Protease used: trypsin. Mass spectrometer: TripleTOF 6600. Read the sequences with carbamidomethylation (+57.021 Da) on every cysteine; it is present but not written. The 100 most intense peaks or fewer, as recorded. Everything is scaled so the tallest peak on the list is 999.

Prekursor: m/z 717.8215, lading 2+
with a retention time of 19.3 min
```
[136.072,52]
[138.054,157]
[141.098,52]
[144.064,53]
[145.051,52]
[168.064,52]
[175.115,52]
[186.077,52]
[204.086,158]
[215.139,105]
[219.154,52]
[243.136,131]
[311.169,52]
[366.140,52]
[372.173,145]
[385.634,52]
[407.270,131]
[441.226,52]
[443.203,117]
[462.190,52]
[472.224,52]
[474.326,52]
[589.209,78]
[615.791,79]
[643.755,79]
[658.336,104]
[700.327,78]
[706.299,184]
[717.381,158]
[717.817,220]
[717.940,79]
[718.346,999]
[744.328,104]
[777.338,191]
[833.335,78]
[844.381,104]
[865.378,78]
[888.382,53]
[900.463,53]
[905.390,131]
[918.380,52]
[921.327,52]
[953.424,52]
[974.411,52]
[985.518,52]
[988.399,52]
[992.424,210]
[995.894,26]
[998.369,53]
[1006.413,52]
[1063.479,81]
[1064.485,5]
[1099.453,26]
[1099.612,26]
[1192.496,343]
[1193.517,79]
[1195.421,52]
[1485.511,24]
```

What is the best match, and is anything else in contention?
LEEASQAADESER
Confidence: 0.99

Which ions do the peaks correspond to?
175.12  y1
215.14  a2
243.14  b2
372.17  b3
706.30  y6
717.82  precursor 2+
777.34  y7
888.38  y8-NH3
905.39  y8
974.41  y9-H2O
992.42  y9
1063.48  y10
1064.49  y10 13C
1192.50  y11